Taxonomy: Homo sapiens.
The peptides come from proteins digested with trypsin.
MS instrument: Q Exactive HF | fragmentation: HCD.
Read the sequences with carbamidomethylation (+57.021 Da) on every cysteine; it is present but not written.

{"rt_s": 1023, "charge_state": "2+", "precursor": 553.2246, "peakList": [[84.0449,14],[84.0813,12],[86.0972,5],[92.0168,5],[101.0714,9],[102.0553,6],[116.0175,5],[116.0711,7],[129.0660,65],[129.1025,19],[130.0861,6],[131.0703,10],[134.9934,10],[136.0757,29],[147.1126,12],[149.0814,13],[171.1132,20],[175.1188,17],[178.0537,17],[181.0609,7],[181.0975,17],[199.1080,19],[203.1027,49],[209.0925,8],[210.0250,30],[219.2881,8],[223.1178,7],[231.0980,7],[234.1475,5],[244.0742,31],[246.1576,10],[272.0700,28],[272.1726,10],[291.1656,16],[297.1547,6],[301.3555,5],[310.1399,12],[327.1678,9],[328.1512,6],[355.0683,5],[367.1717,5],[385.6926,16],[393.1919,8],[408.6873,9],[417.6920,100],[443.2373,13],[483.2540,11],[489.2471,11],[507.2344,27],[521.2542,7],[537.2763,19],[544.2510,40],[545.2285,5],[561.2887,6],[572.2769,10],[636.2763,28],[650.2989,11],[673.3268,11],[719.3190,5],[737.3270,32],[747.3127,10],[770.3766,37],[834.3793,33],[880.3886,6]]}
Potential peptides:
  [-17.0265]-QCPTENM[+15.9949]AR (very strong, 99%)
PTMs: cyclisation to pyroglutamate on the N-terminus and oxidation on M7
Formula: C42H68N14O17S2
Theoretical neutral mass: 1104.4328 Da
Precursor error: +1.6 ppm
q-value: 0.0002
Source protein: U4/U6 small nuclear ribonucleoprotein Prp3 (PRPF3, O43395)
Taxon: Homo sapiens
Precursor neutral mass: 1104.435 Da
Stretches of unproven order: Q1-C2
Marked peaks: 84.0449 a1 | 101.0714 Imm-Q | 102.0553 Imm-E | 175.1188 y1 | 244.0742 a2 | 246.1576 y2 | 272.0700 b2 | 310.1399 internal-PTE-H2O | 328.1512 internal-PTE | 385.6926 y7-CH4SO++ | 393.1919 y3 | 408.6873 y7-H2O++ | 417.6920 y7++ | 443.2373 y4-CH4SO | 507.2344 y4 | 572.2769 y5-CH4SO | 636.2763 y5 | 673.3268 y6-CH4SO | 719.3190 y6-H2O | 737.3270 y6 | 770.3766 y7-CH4SO | 834.3793 y7
Probable second peptide in the scan: QPTEEEASSK [z=2] - 147.1126 y1 | 327.1678 b3 | 521.2542 y5 | 650.2989 y6 | 880.3886 y8